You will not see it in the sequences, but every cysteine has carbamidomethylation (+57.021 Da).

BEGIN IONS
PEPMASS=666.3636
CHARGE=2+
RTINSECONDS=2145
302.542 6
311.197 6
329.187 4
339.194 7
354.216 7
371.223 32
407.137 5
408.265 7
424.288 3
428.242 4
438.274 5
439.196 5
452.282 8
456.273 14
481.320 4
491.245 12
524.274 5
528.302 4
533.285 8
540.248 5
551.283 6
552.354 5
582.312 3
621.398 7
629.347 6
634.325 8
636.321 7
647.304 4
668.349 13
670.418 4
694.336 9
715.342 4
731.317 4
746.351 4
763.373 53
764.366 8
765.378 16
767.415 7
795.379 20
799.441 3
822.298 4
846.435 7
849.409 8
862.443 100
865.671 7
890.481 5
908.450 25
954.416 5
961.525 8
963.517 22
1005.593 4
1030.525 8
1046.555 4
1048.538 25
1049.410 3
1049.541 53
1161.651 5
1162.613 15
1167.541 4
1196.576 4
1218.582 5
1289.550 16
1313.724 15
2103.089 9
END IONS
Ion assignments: y_4 = 533.285, y_5 = 634.325, y_6 = 763.373, y_7 = 862.443, y_8 = 961.525, y_9 = 1048.538, y_10 = 1161.651, b_4 = 371.223, b_8 = 799.441, y_6-NH3 = 746.351, y_9-H2O = 1030.525, y_11-NH3²⁺ = 629.347, b_5-H2O = 452.282
Putative peptide: GLISVVETMNLR (0.99)
PTMs: none
Precursor mass error: -11.4 ppm
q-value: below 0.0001
Protein match: Succinate--CoA ligase [ADP-forming] subunit beta, mitochondrial (PDIGIT_LOCUS13543, A0A9W4UTC5)
Taxon: Periconia digitata
Observed mass: 1330.713 Da

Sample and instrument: The biological source of the sample is Periconia digitata. Experimental condition: strain: Y3 (CNCM I-4278); material: mycelium. The sample was digested using trypsin. Acquisition instrument: timsTOF Pro.